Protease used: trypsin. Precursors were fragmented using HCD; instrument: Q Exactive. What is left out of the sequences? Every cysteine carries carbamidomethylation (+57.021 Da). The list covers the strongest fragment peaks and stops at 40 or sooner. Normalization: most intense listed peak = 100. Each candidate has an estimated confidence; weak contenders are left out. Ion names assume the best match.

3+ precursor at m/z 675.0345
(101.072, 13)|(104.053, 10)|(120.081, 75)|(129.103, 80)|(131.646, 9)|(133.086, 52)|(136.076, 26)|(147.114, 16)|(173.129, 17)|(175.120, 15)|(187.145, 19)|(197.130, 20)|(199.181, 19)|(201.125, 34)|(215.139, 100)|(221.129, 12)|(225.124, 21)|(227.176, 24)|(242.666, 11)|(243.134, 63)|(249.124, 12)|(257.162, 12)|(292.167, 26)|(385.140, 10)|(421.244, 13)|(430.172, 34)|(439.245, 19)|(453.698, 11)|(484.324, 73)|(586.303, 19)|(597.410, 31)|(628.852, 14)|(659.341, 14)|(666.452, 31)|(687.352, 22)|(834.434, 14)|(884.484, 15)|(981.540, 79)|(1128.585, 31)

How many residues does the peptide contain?
The peptide is 17 residues long.

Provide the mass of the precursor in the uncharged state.
2022.082 Da, the result of (m/z minus 1.00728) times 3.

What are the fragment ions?
* 175.120 = y1
* 484.324 = y4
* 242.666 = y4++
* 597.410 = y5
* 884.484 = y8
* 981.540 = y9
* 1128.585 = y10
* 628.852 = y11++
* 834.434 = y14++
* 243.134 = b2
* 257.162 = y2-NH3
* 225.124 = b2-H2O
* 439.245 = b7-H2O++
* 215.139 = a2
* 199.181 = internal LL-CO
* 221.129 = internal TF-CO
* 227.176 = internal LL
* 249.124 = internal TF
* 292.167 = internal YK
* 586.303 = internal FYKF
* 120.081 = F immonium
* 136.076 = Y immonium

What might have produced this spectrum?
ELLTFYKFPGDDIPIVR
Chance of being right: 0.99
Runners-up: none in contention

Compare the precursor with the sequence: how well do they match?
With a calculated m/z of 675.0348, the error comes to -0.5 ppm.

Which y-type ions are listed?
y1, y4, y5, y8, y9, y10, y11 and y14.

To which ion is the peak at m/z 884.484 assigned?
The identity of the m/z 884.484 peak is y8: the last 8 residues (GDDIPIVR), charge 1+.

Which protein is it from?
Elongation factor Tu (Mp_1g14750, A0AAF6AQ83), residues 213 to 229; number of other genes with the same peptide: 1.